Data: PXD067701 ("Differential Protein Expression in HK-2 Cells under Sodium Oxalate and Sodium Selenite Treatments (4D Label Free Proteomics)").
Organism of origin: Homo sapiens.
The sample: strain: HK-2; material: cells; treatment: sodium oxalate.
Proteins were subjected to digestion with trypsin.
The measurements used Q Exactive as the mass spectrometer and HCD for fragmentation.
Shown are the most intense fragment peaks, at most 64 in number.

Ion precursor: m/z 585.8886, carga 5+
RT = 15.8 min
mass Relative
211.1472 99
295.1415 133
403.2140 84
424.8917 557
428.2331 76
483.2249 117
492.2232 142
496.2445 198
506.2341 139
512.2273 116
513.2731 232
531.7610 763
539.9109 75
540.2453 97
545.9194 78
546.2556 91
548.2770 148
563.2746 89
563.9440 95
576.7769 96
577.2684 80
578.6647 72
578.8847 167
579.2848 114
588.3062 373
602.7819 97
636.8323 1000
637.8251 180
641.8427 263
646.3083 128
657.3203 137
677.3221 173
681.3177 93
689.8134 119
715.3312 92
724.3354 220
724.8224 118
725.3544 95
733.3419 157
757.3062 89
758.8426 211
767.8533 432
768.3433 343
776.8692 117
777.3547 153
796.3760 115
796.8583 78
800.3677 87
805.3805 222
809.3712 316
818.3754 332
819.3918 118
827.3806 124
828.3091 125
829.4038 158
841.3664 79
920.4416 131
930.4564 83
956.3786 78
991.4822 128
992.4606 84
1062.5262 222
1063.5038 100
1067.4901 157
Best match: IREEELC[Carbamidomethyl]HHSSSSTPLAADKESQGEK
Conf.: confident, 99%
PTMs: carbamidomethylation on C7
Elemental formula: C119H193N37O47S
Error: +16.9 ppm
Bonds covered: 16 of 25
Protein match: Nuclear envelope pore membrane protein POM 121C (POM121C, A8CG34)
Position in protein: 432-457
Taxon: Homo sapiens
Neutral mass: 2924.407 Da
Stretches of unproven order: I1-E5, L6-C7, S22-K26
Peak identities:
- y5, 548.2770
- y6, 677.3221
- y7^2+, 403.2140
- y8, 920.4416
- y9, 991.4822
- y9^2+, 496.2445
- y10, 1062.5262
- y10^2+, 531.7610
- y11^2+, 588.3062
- y12^2+, 636.8323
- y12^3+, 424.8917
- b5, 657.3203
- b7, 930.4564
- b8, 1067.4901
- b9^2+, 602.7819
- b10^2+, 646.3083
- b11^2+, 689.8134
- b12^2+, 733.3419
- b13^2+, 776.8692
- b14^2+, 827.3806
- y11-H2O^2+, 579.2848
- y16-NH3^2+, 809.3712
- b11-NH3^2+, 681.3177
- b12-H2O^2+, 724.3354
- b12-NH3^2+, 724.8224
- b13-H2O^2+, 767.8533
- b13-NH3^2+, 768.3433
- b14-H2O^2+, 818.3754
- int(PL), 211.1472